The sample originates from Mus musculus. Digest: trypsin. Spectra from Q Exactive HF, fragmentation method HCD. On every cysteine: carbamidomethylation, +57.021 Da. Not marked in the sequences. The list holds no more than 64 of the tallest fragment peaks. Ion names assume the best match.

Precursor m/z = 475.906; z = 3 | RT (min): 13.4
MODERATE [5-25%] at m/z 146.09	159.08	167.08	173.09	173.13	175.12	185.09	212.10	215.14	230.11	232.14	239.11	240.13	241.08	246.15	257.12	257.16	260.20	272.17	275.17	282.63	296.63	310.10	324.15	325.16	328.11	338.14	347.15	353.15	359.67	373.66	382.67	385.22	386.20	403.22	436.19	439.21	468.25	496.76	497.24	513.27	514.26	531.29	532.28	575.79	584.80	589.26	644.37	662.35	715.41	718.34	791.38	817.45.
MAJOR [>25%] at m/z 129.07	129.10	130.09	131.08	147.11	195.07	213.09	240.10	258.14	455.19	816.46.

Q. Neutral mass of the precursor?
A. With 1.00728 as the proton mass, (m/z − 1.00728) × 3 = 1424.696 Da.

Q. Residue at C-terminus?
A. Lysine (K).

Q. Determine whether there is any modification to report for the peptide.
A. The answer is no.

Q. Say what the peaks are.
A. {"147.11": "y1 +K", "275.17": "y2 +Q", "403.22": "y3 +Q", "531.29": "y4 +Q", "644.37": "y5 +L", "715.41": "y6 +A", "816.46": "y7 +T", "584.80": "y11++", "129.10": "y1-H2O", "130.09": "y1-NH3", "257.16": "y2-H2O", "258.14": "y2-NH3", "385.22": "y3-H2O", "386.20": "y3-NH3", "514.26": "y4-NH3", "468.25": "y8-H2O++", "496.76": "y9-H2O++", "532.28": "y10-H2O++", "575.79": "y11-H2O++", "240.10": "b2-H2O", "241.08": "b2-NH3", "328.11": "b3-NH3", "455.19": "b5-H2O", "296.63": "b6-H2O++", "347.15": "b7-H2O++", "382.67": "b8-H2O++", "439.21": "b9-H2O++", "230.11": "a2", "129.07": "int. AG", "131.08": "int. SA-CO", "159.08": "int. SA", "173.09": "int. TA", "239.11": "int. HT", "257.12": "int. QQ"}

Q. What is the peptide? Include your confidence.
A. QESAGHTALQQQK (prob. 99%)